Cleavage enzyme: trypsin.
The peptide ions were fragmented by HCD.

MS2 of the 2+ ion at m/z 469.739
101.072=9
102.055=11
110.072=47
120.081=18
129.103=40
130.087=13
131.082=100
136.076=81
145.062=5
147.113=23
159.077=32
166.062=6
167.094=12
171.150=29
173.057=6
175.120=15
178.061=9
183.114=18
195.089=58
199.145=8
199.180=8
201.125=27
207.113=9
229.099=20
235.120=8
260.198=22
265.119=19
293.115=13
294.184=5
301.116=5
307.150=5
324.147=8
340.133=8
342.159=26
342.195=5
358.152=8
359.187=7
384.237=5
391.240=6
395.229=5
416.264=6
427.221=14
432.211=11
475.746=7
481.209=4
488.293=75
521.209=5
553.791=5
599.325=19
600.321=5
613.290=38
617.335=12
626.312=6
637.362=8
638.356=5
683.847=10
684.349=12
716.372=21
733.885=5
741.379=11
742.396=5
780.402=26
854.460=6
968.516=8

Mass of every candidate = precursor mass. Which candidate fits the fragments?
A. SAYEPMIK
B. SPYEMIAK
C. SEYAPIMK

A

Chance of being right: 0.99
What each peak is:
a2: 131.082
Y immonium: 136.076
y4: 488.293
y1-H2O: 129.103
b2: 159.077
y6: 780.402
y1: 147.113
y2: 260.198
y5-H2O: 599.325
y1-NH3: 130.087
y5: 617.335
E immonium: 102.055
y3: 391.240
internal-YEPM: 521.209